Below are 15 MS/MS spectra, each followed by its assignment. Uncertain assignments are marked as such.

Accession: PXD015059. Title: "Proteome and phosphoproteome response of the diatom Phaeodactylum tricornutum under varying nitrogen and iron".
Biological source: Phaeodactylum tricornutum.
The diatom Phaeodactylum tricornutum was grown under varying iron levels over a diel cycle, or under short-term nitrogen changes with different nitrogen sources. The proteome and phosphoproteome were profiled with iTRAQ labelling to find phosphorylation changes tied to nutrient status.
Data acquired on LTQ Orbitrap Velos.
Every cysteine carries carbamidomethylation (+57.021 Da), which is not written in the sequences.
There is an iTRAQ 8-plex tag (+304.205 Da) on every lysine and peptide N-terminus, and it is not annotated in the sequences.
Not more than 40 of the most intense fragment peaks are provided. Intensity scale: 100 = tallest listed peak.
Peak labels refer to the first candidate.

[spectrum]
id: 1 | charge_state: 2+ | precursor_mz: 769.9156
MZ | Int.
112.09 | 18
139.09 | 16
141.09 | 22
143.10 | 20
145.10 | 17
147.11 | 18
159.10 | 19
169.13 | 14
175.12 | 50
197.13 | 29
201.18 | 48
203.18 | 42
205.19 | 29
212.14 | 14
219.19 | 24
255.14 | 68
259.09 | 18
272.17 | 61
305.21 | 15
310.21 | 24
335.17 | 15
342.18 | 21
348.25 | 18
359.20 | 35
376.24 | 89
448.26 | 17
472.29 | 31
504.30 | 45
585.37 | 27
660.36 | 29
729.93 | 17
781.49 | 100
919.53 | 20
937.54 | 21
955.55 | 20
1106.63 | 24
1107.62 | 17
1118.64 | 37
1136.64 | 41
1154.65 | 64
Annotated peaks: 112.09 (immonium R-NH3); 169.13 (int PV-CO); 175.12 (y1+); 197.13 (int PV); 255.14 (y2-NH3+); 272.17 (y2+); 305.21 (whole tag); 310.21 (int PVI); 342.18 (y3-NH3+); 348.25 (a1+); 359.20 (y3+); 376.24 (b1+); 472.29 (y4+); 504.30 (b2+); 585.37 (y5+); 660.36 (b4-H3PO4+); 781.49 (y7+); 937.54 (y9-H3PO4+)
Sequences that fit: {"AQSS(+79.97)PVILSPR": "high", "AQS(+79.97)SPVILSPR": "very low"}
Modified residues: phosphorylation on S4
Observed mass: 1537.817 Da

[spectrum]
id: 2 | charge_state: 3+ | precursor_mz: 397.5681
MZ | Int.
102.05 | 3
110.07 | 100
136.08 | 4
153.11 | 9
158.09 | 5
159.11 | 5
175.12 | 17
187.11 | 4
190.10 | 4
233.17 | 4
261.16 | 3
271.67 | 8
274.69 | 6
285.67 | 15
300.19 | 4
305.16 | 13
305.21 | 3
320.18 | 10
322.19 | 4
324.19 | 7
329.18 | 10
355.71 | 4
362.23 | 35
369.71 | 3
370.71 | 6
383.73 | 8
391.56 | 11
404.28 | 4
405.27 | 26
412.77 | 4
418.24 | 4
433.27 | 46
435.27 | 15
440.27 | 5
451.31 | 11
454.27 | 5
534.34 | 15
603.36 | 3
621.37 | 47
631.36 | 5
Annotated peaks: 110.07 (immonium H); 158.09 (y1-NH3+); 159.11 (int SV-CO); 175.12 (y1+); 187.11 (int SV); 233.17 (int LF-CO); 261.16 (int LF); 285.67 (b3++); 300.19 (int SVL); 305.16 (y2-NH3+); 305.21 (whole tag); 320.18 (b4-H2O++); 322.19 (y2+); 329.18 (b4++); 362.23 (b1+); 369.71 (b5-H2O++); 370.71 (y6-H2O++); 391.56 (prec-H2O+++); 405.27 (a2+); 418.24 (y3-NH3+); 433.27 (b2+); 435.27 (y3+); 534.34 (y4+); 603.36 (y5-H2O+); 621.37 (y5+)
Sequences that fit: {"GAHSVLFR": "very high"}
Modified residues: only the fixed ones
Observed mass: 1189.682 Da

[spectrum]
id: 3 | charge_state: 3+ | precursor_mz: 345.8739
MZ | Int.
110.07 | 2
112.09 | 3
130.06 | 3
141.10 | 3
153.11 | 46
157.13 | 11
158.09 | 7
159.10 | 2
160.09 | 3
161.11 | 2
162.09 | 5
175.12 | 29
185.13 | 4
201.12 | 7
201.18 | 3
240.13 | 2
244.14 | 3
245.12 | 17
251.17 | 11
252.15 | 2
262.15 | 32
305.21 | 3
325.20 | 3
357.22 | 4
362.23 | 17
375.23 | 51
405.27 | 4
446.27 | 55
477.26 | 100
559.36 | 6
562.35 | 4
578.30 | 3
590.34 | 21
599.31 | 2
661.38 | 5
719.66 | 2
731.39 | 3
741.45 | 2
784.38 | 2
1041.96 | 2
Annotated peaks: 112.09 (immonium R-NH3); 157.13 (int LA-CO); 158.09 (y1-NH3+); 175.12 (y1+); 185.13 (int LA); 201.12 (int IS); 244.14 (y2-H2O+); 245.12 (y2-NH3+); 262.15 (y2+); 305.21 (whole tag); 357.22 (y3-H2O+); 362.23 (b1+); 375.23 (y3+); 446.27 (y4+); 477.26 (b2+); 559.36 (y5+); 562.35 (a3+); 590.34 (b3+); 661.38 (b4+)
Sequences that fit: {"GDLAISR": "very high"}
Modified residues: only the fixed ones
Observed mass: 1034.600 Da

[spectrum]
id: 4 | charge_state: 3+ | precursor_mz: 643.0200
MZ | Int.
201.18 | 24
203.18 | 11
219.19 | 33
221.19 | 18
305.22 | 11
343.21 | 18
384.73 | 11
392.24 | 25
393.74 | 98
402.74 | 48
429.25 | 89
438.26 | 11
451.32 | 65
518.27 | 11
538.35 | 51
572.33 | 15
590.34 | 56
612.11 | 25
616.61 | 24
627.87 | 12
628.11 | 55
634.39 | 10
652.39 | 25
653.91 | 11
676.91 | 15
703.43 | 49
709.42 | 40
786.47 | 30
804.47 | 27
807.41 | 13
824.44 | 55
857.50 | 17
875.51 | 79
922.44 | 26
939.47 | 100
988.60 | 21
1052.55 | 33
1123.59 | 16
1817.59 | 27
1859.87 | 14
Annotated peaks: 305.22 (whole tag); 392.24 (b1+); 451.32 (y1+); 518.27 (y7-NH3++); 538.35 (y2+); 572.33 (b3-H2O+); 590.34 (b3+); 652.39 (y3+); 703.43 (b4+); 709.42 (y4+); 786.47 (b5-H2O+); 804.47 (b5+); 807.41 (y5-NH3+); 824.44 (y5+); 857.50 (b6-H2O+); 875.51 (b6+); 922.44 (y6-NH3+); 939.47 (y6+); 988.60 (b7+); 1052.55 (y7+); 1123.59 (y8+)
Sequences that fit: {"SPTITALDDGNSK": "very high"}
Modified residues: only the fixed ones
Observed mass: 1926.038 Da

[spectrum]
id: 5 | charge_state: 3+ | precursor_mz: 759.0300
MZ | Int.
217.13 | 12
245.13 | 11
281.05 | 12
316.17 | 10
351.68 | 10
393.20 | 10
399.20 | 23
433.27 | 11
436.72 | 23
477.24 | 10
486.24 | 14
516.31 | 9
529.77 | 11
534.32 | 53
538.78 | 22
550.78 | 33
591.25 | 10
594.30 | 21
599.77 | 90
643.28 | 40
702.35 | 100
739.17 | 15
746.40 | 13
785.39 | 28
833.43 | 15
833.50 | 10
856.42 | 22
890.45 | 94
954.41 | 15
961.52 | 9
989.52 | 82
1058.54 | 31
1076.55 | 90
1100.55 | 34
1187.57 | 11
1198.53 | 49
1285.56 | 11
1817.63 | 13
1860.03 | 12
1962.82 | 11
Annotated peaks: 217.13 (int PF-CO); 245.13 (int PF); 316.17 (int PFA); 351.68 (y6++); 393.20 (y7-H3PO4++); 433.27 (b2+); 477.24 (y4+); 516.31 (b3-H2O+); 534.32 (b3+); 550.78 (y10-H3PO4++); 591.25 (y10-NH3++); 594.30 (y11-H3PO4++); 599.77 (y10++); 643.28 (y11++); 702.35 (y6+); 746.40 (b5+); 785.39 (y7-H3PO4+); 833.43 (b6+); 856.42 (y8-H3PO4+); 890.45 (b7+); 954.41 (y8+); 961.52 (a8+); 989.52 (b8+); 1058.54 (b9-H2O+); 1076.55 (b9+); 1100.55 (y10-H3PO4+); 1187.57 (y11-H3PO4+); 1198.53 (y10+); 1285.56 (y11+)
Sequences that fit: {"GATPDSGVSPFAT(+79.97)PQSQSR via the M+1 peak": "very high"}
Modified residues: phosphorylation on T13
Observed mass: 2274.068 Da (M+1 peak)

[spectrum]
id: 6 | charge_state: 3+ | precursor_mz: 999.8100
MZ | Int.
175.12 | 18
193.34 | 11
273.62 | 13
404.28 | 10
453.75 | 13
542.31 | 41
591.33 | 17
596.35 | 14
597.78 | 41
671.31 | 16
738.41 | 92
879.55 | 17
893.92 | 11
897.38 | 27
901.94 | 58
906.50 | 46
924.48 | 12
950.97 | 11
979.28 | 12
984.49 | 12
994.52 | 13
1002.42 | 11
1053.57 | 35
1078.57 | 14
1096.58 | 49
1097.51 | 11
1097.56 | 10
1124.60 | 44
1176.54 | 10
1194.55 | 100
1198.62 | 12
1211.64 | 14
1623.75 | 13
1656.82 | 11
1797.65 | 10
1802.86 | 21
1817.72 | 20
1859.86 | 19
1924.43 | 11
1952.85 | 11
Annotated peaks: none made
Sequences that fit: not identified
Observed mass: 2996.408 Da

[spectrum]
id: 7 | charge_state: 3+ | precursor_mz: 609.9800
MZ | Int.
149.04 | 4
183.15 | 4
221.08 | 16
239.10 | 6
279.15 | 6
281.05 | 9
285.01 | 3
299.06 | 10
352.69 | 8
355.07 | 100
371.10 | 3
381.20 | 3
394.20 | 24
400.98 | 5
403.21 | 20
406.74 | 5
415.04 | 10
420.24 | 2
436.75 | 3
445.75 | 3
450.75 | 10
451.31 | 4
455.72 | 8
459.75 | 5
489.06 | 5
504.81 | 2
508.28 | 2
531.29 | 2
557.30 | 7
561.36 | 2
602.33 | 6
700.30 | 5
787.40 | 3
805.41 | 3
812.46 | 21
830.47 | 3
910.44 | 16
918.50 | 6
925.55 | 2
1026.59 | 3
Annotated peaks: 279.15 (b2++); 352.69 (b3++); 394.20 (b4-H2O++); 403.21 (b4++); 406.74 (y8-H3PO4++); 420.24 (b1+); 450.75 (b5-H2O++); 455.72 (y8++); 459.75 (b5++); 508.28 (b6++); 531.29 (y5-H3PO4+); 557.30 (b2+); 602.33 (y6-H3PO4+); 700.30 (y6+); 787.40 (b4-H2O+); 805.41 (b4+); 812.46 (y8-H3PO4+); 910.44 (y8+); 918.50 (b5+); 925.55 (y9-H3PO4+); 1026.59 (y10-H3PO4+)
Sequences that fit: {"DHFTLPIASS(+79.97)TVR": "low", "DHFTLPIAS(+79.97)STVR": "very low", "DHFTLPIASST(+79.97)VR": "very low"}
Observed mass: 1826.918 Da

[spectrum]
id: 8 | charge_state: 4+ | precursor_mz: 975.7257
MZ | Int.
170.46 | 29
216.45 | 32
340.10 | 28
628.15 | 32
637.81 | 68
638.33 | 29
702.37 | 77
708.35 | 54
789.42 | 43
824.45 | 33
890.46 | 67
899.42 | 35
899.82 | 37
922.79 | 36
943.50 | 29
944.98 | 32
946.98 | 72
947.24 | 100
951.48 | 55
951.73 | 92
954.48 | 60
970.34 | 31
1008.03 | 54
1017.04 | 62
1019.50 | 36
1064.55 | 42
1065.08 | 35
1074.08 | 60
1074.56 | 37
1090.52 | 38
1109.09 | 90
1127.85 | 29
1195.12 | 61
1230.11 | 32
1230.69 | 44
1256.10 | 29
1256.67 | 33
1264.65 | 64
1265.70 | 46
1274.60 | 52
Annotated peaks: none made
Sequences that fit: unidentified
Observed mass: 3898.874 Da

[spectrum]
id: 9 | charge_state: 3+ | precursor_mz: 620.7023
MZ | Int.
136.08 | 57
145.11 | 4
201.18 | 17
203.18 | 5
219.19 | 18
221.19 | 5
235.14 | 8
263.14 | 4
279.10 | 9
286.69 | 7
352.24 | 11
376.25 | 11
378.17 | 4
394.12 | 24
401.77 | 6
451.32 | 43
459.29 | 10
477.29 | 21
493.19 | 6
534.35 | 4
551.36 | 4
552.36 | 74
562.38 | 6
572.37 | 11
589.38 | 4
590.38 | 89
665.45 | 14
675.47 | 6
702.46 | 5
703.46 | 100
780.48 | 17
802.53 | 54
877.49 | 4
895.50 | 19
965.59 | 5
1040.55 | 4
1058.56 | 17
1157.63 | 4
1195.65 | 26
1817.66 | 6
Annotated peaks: 136.08 (immonium Y); 235.14 (int VY-CO); 263.14 (int VY); 279.10 (int YD); 376.25 (b1+); 378.17 (int VYD); 394.12 (int YDD); 451.32 (y1+); 459.29 (b2-H2O+); 477.29 (b2+); 493.19 (int VYDD); 534.35 (y2-H2O+); 552.36 (y2+); 562.38 (a3+); 572.37 (b3-H2O+); 590.38 (b3+); 665.45 (y3+); 675.47 (a4+); 703.46 (b4+); 780.48 (y4+); 802.53 (b5+); 877.49 (y5-H2O+); 895.50 (y5+); 965.59 (b6+); 1040.55 (y6-H2O+); 1058.56 (y6+); 1157.63 (y7+); 1195.65 (b8+)
Sequences that fit: {"ATLIVYDDLTK": "very high"}
Modified residues: only the fixed ones
Observed mass: 1859.085 Da

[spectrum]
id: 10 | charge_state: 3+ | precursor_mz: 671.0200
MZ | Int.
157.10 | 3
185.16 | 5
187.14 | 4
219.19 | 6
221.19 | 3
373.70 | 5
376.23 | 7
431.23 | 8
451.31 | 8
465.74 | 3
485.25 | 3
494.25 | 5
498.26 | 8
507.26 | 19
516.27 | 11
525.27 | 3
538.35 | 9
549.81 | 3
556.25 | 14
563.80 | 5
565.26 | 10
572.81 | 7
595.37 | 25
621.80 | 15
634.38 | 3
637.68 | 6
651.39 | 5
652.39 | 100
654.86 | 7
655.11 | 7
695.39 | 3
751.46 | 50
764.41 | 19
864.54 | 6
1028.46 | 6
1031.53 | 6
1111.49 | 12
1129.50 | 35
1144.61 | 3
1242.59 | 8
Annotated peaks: 157.10 (int VG); 376.23 (y5++); 451.31 (y1+); 538.35 (y2+); 595.37 (y3+); 634.38 (y4-H2O+); 652.39 (y4+); 695.39 (b4+); 751.46 (y5+); 764.41 (b5-H3PO4+); 864.54 (y6+); 1028.46 (b7-H2O+); 1129.50 (b8-H2O+); 1242.59 (b9-H2O+)
Sequences that fit: {"STTTS(+79.97)PSTIVGGSK": "high"}
Modified residues: phosphorylation on S5
Observed mass: 2010.038 Da

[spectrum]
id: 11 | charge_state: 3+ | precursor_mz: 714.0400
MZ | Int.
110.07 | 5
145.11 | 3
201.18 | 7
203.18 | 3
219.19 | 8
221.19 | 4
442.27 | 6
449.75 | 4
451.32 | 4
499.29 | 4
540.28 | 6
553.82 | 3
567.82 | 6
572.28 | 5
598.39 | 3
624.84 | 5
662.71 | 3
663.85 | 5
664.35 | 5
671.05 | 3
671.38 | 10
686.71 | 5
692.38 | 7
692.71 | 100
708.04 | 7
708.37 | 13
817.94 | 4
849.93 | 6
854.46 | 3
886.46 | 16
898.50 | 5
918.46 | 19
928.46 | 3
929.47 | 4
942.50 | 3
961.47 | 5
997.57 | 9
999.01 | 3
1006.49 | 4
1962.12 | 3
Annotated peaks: 110.07 (immonium H); 442.27 (b1+); 449.75 (b6++); 451.32 (y1+); 499.29 (b2+); 540.28 (y6-CH4SO++); 567.82 (b8++); 572.28 (y6++); 598.39 (y2+); 624.84 (b9++); 692.71 (prec-CH4SO+++); 708.04 (prec-H2O+++); 708.37 (prec-NH3+++); 817.94 (y12-CH4SO++); 849.93 (y12++); 898.50 (b6+); 942.50 (y5-CH4SO+); 997.57 (b7+); 1006.49 (y5+)
Sequences that fit: {"HGLTGQVHNM(+15.99)M(+15.99)FK": "very high"}
Modified residues: oxidation on M10 and oxidation on M11
Observed mass: 2139.098 Da

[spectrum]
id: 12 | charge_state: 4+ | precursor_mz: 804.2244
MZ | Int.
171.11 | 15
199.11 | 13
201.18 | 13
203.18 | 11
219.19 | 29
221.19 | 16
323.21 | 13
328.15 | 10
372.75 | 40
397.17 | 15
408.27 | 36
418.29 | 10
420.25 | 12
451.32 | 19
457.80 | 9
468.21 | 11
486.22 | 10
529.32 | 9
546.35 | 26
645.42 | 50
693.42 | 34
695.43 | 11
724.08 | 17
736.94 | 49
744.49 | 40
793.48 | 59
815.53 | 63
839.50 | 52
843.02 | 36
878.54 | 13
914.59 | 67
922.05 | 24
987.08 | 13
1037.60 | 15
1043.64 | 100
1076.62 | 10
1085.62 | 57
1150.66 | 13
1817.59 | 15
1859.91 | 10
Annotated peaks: 171.11 (int VA); 199.11 (int PT); 328.15 (int EPT); 418.29 (b1+); 420.25 (y5++); 451.32 (y1+); 486.22 (int PTESA); 529.32 (y10+++); 546.35 (b2+); 645.42 (b3+); 693.42 (y8++); 724.08 (y16+++); 736.94 (y9++); 744.49 (b4+); 793.48 (y10++); 815.53 (b5+); 839.50 (y5+); 843.02 (y11++); 878.54 (y12++); 914.59 (b6+); 922.05 (y13++); 1043.64 (b7+); 1076.62 (y16-H2O++); 1085.62 (y16++)
Sequences that fit: {"LQVVAVEPTESAVLSGGKPGPHK via the M+1 peak": "very high"}
Modified residues: only the fixed ones
Observed mass: 3212.868 Da (M+1 peak)

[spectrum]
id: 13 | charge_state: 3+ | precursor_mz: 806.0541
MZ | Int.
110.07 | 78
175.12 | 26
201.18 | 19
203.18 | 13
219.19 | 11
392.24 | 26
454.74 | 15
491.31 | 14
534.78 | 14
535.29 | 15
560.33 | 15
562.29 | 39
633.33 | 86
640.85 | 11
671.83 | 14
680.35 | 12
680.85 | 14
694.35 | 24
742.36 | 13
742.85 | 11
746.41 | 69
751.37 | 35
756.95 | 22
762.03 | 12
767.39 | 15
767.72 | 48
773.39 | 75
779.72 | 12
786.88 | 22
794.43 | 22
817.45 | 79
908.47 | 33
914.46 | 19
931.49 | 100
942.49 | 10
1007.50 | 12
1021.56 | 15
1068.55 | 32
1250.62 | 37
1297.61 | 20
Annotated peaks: 110.07 (immonium H); 175.12 (y1+); 392.24 (b1+); 491.31 (b2+); 534.78 (y10++); 535.29 (y10++ isotope); 560.33 (b3-H3PO4+); 562.29 (y5+); 633.33 (y6+); 694.35 (b10-H3PO4++); 746.41 (y7+); 751.37 (b11-H3PO4++); 773.39 (prec-H3PO4+++); 786.88 (b12-H3PO4++); 794.43 (b5-H3PO4+); 817.45 (y8+); 908.47 (b6-H3PO4+); 914.46 (y9-NH3+); 931.49 (y9+); 1021.56 (b7-H3PO4+); 1068.55 (y10+); 1250.62 (b9-H3PO4+); 1297.61 (y12+)
Sequences that fit: {"SVS(+79.97)SFNLNDHNALATAQSR": "moderate", "SVSS(+79.97)FNLNDHNALATAQSR": "very low"}
Observed mass: 2415.140 Da

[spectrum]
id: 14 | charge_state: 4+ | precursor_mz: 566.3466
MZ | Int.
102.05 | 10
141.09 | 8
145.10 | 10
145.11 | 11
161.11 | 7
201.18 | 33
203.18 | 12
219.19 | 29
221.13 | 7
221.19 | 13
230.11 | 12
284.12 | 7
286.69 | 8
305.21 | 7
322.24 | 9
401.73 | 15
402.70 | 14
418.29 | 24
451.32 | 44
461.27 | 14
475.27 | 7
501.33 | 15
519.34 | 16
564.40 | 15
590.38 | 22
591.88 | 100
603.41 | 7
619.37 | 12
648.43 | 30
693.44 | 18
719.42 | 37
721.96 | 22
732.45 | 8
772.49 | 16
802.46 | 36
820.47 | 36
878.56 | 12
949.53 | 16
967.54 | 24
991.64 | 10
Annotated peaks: 102.05 (immonium E); 305.21 (whole tag); 418.29 (b1+); 451.32 (y1+); 501.33 (b2-H2O+); 519.34 (b2+); 564.40 (y2+); 590.38 (b3+); 591.88 (y5++); 603.41 (int LGK); 619.37 (int GKE); 648.43 (y6++); 693.44 (y3+); 719.42 (b4+); 721.96 (y7++); 732.45 (int LGKE); 772.49 (y8++); 802.46 (b5-H2O+); 820.47 (b5+); 949.53 (b6-H2O+); 967.54 (b6+)
Sequences that fit: {"LTAETFLGKEIK": "very high"}
Modified residues: only the fixed ones
Observed mass: 2261.357 Da

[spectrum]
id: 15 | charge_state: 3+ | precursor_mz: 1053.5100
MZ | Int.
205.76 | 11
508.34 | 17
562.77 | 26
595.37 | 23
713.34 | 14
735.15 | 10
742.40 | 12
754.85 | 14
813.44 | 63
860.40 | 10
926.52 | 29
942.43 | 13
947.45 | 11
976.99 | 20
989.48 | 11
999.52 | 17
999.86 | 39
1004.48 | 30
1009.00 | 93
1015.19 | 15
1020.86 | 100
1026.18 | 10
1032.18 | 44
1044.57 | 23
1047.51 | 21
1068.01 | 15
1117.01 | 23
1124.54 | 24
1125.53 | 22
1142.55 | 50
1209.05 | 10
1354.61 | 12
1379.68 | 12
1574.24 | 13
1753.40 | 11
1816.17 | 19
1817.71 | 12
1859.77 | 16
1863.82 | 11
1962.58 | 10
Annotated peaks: none made
Sequences that fit: no reliable match
Observed mass: 3157.508 Da